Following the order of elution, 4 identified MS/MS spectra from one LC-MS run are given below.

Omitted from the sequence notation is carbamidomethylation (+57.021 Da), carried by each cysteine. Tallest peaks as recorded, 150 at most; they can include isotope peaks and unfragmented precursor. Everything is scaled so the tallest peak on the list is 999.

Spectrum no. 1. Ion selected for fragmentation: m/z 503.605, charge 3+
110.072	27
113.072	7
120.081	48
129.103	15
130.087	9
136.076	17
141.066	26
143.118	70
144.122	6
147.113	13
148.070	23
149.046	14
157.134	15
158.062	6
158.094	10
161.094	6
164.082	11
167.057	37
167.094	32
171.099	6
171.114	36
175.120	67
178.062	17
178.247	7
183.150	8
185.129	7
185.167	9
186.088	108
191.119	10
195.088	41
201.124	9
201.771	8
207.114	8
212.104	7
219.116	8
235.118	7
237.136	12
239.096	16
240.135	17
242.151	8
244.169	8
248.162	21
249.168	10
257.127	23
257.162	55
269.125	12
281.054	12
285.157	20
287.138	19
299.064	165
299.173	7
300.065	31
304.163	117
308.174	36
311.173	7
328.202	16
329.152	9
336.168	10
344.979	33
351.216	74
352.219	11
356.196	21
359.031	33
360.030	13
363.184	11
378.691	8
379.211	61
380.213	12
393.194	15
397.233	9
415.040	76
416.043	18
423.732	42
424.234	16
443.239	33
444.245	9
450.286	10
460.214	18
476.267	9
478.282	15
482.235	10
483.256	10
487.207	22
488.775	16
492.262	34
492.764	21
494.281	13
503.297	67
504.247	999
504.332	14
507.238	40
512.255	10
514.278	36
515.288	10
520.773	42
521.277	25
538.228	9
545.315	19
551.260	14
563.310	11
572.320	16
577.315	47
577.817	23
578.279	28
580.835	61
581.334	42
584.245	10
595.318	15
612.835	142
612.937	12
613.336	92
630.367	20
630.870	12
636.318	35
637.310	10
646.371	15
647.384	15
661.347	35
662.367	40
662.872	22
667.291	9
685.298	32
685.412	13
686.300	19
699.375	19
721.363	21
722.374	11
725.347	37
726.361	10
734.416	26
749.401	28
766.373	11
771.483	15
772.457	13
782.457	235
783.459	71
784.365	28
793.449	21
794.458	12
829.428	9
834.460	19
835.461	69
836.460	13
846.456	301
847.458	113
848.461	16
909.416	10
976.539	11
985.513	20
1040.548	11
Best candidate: GGAVAIGHPLGM(ox)SGLR (confidence 99%)
Elemental formula: C64H109N21O19S
Share of listed intensity explained: 38%
Bond coverage: 9 of 15
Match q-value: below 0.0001
Protein: Acetyl-CoA C-acetyltransferase (CELE_T02G5.7, Q22101)
Ion assignments: 110.072 -> H immonium; 158.094 -> a3; 175.120 -> y1; 186.088 -> b3; 242.151 -> internal-AVA; 257.162 -> a4; 285.157 -> b4; 299.173 -> internal-GAVA; 308.174 -> internal-IGH; 328.202 -> y3-17; 356.196 -> b5; 379.211 -> internal-AIGH; 380.213 -> internal-AIGH isotope; 423.732 -> y8^2+; 424.234 -> y8^2+ isotope; 483.256 -> y9-18^2+; 488.775 -> y10-64^2+; 492.262 -> y9^2+; 492.764 -> y9^2+ isotope; 512.255 -> y10-17^2+; 520.773 -> y10^2+; 521.277 -> y10^2+ isotope; 545.315 -> y11-64^2+; 572.320 -> y6-64; 577.315 -> y11^2+; 577.817 -> y11^2+ isotope; 580.835 -> y12-64^2+; 581.334 -> y12-64^2+ isotope; 612.835 -> y12^2+; 613.336 -> y12^2+ isotope; 630.367 -> y13-64^2+; 630.870 -> y13-64^2+ isotope; 636.318 -> y6; 662.367 -> y13^2+; 662.872 -> y13^2+ isotope; 749.401 -> y7; 782.457 -> y8-64; 783.459 -> y8-64 isotope; 829.428 -> y8-17; 846.456 -> y8; 847.458 -> y8 isotope; 848.461 -> y8 2nd isotope; 976.539 -> y10-64; 1040.548 -> y10

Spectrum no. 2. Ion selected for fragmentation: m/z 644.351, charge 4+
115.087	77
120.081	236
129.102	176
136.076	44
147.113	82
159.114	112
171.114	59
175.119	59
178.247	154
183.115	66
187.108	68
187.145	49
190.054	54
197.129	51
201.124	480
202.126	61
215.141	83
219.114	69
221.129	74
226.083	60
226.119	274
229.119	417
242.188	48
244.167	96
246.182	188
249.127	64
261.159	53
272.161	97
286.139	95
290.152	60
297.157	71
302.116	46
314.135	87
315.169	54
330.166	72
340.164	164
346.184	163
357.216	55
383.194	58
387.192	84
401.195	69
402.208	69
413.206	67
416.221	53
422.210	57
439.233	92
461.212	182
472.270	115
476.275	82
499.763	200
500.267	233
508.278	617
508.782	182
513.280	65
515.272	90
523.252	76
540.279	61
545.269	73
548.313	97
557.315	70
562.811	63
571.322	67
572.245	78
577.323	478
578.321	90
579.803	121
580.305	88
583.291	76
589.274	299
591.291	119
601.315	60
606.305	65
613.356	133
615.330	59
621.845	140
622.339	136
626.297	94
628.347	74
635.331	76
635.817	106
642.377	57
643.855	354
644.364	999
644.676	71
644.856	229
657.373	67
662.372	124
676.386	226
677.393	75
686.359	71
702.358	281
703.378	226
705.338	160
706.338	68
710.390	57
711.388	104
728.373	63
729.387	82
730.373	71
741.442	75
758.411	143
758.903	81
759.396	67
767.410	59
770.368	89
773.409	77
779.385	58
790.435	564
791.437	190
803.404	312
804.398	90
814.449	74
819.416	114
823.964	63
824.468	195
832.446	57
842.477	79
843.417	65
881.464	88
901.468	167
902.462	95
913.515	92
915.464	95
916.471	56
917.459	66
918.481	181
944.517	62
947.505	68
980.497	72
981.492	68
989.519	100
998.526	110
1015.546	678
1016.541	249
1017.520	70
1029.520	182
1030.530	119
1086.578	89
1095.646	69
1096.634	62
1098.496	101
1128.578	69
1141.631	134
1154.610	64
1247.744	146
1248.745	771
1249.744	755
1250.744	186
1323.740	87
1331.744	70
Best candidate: VETGIIKPGM(ox)VVTFAPQNVTTEVK (confidence 99%)
Elemental formula: C115H192N28O36S
Share of listed intensity explained: 41%
Bond coverage: 16 of 23
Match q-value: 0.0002
Protein: Elongation factor 1-alpha (eef-1A.1, P53013)
Ion assignments: 120.081 -> F immonium; 129.102 -> y1-18; 147.113 -> y1; 171.114 -> internal-GI; 201.124 -> a2; 202.126 -> a2 isotope; 219.114 -> internal-FA; 226.119 -> internal-PQ; 229.119 -> b2; 242.188 -> internal-IK; 246.182 -> y2; 272.161 -> internal-TGI; 297.157 -> internal-APQ; 302.116 -> internal-PGM(ox); 315.169 -> internal-NVT; 330.166 -> b3; 340.164 -> internal-PQN; 357.216 -> y3-18; 387.192 -> b4; 439.233 -> internal-PQNV; 476.275 -> y4; 499.763 -> y9-17^2+; 500.267 -> b5; 508.278 -> y9^2+; 508.782 -> y9^2+ isotope; 513.280 -> b10-17^2+; 540.279 -> internal-PQNVT; 562.811 -> b11-17^2+; 571.322 -> b11^2+; 577.323 -> y5; 578.321 -> y5 isotope; 613.356 -> b6; 662.372 -> b13-18^2+; 676.386 -> y6; 677.393 -> y6 isotope; 741.442 -> b7; 758.411 -> y14-17^2+; 773.409 -> y7-17; 790.435 -> y7; 791.437 -> y7 isotope; 901.468 -> y8-17; 917.459 -> y17^2+; 918.481 -> y8; 998.526 -> y9-17; 1015.546 -> y9; 1016.541 -> y9 isotope; 1086.578 -> y10; 1141.631 -> b11; 1323.740 -> b13-18

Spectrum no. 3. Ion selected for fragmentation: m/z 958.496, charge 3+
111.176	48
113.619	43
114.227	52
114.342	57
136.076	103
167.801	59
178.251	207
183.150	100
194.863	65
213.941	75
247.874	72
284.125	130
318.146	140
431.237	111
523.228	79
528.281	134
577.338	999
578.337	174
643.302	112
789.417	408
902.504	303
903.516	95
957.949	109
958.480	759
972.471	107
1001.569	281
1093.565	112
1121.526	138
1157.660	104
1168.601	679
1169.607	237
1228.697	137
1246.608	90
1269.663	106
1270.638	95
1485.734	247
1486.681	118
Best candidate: DKNVAAFM(ox)VEPIQGEAGVVLPDPGYLK (confidence 90%)
Elemental formula: C130H205N31O40S
Share of listed intensity explained: 44%
Bond coverage: 8 of 26
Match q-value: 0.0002
Protein: Probable ornithine aminotransferase, mitochondrial (oatr-1, Q18040)
Ion assignments: 136.076 -> Y immonium; 318.146 -> internal-PGY; 523.228 -> internal-FM(ox)VE; 528.281 -> b5; 577.338 -> y5; 578.337 -> y5 isotope; 789.417 -> y7; 902.504 -> y8; 1001.569 -> y9; 1121.526 -> b10; 1157.660 -> y11; 1228.697 -> y12

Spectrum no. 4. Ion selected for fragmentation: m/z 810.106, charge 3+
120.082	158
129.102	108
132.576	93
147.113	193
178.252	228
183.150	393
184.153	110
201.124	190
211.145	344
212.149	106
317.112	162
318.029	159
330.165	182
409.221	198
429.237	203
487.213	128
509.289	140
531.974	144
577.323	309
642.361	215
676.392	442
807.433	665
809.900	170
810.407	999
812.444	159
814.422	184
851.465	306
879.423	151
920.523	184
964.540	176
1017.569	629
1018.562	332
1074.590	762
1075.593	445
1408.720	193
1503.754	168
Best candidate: ITDVVNIGIGGSDLGPLMVTESLK (confidence 90%)
Elemental formula: C106H182N26O36S
Share of listed intensity explained: 57%
Bond coverage: 9 of 23
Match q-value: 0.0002
Protein: Glucose-6-phosphate isomerase (gpi-1, Q7K707)
Ion assignments: 129.102 -> y1-18; 147.113 -> y1; 183.150 -> internal-PL-28; 184.153 -> internal-PL-28 isotope; 201.124 -> internal-VT; 211.145 -> internal-PL; 212.149 -> internal-PL isotope; 317.112 -> internal-GGSD; 330.165 -> b3; 429.237 -> b4; 509.289 -> y9^2+; 577.323 -> y5; 676.392 -> y6; 807.433 -> y7; 920.523 -> y8; 1017.569 -> y9; 1074.590 -> y10; 1075.593 -> y10 isotope

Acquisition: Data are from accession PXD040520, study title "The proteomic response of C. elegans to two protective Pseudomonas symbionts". Sample source (organism): Caenorhabditis elegans. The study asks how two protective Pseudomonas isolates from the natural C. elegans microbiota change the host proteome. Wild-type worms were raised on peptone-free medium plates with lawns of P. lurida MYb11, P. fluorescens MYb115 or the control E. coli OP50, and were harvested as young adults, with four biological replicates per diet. Experimental condition: material: whole body; genotype: wild type; treatment: Pseudomonas lurida MYb11; time: 12 h post L4 (young adult); medium: peptone-free medium plates. The protease here was trypsin. Acquisition: HCD on Orbitrap Fusion Lumos.